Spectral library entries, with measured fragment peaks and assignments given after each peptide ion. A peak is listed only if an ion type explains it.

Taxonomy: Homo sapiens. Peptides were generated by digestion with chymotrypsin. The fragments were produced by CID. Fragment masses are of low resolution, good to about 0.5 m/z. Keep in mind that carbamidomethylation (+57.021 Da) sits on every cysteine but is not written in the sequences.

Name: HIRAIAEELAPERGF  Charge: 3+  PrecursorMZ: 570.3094
mz=303.33 i=23 id=y5^2
mz=338.77 i=5 id=y6^2
mz=396.35 i=8 id=b7^2
mz=460.90 i=47 id=b8^2
mz=478.38 i=54 id=b4
mz=508.27 i=5 id=y4
mz=517.48 i=89 id=b9^2
mz=552.79 i=100 id=b10^2
mz=605.31 i=91 id=y5
mz=606.28 i=21 id=y5 M+1
mz=662.37 i=4 id=b6
mz=676.34 i=35 id=y6
mz=677.34 i=9 id=y6 M+1
mz=729.82 i=4 id=y13^2
mz=786.57 i=5 id=y14^2
mz=789.48 i=10 id=y7
mz=790.45 i=3 id=y7 M+1
mz=791.44 i=4 id=b7
mz=920.51 i=11 id=b8
mz=921.48 i=4 id=b8 M+1
mz=1033.59 i=5 id=b9
mz=1104.59 i=6 id=b10
mz=1105.60 i=3 id=b10 M+1
Probability correct: 0.99

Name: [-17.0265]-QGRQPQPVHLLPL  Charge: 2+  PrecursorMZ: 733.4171
mz=229.21 i=6 id=y2
mz=342.32 i=2 id=y3
mz=506.46 i=33 id=b9^2
mz=562.99 i=71 id=b10^2
mz=592.39 i=3 id=y5
mz=619.50 i=100 id=b11^2
mz=678.32 i=8 id=b6
mz=679.25 i=4 id=b6 M+1
mz=724.52 i=7 id=parent-18^2
mz=788.54 i=3 id=y7
mz=874.47 i=12 id=b8
mz=875.53 i=3 id=b8 M+1
mz=1011.54 i=4 id=b9
mz=1124.60 i=9 id=b10
mz=1237.67 i=28 id=b11
mz=1238.68 i=9 id=b11 M+1
Probability correct: 0.99

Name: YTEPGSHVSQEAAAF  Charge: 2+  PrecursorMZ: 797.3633
mz=376.11 i=4 id=b3-18
mz=643.87 i=11 id=b12^2
mz=665.45 i=7 id=y13^2
mz=670.47 i=29 id=b13-18^2
mz=679.42 i=60 id=b13^2
mz=705.94 i=61 id=b14-18^2
mz=714.95 i=100 id=b14^2
mz=723.32 i=3 id=y7
mz=788.42 i=8 id=parent-18^2
mz=822.39 i=5 id=y8
mz=871.40 i=5 id=b8
mz=1200.59 i=13 id=y12
mz=1215.53 i=6 id=b11
mz=1286.60 i=11 id=b12
mz=1287.57 i=3 id=b12 M+1
mz=1357.62 i=7 id=b13
Probability correct: 0.99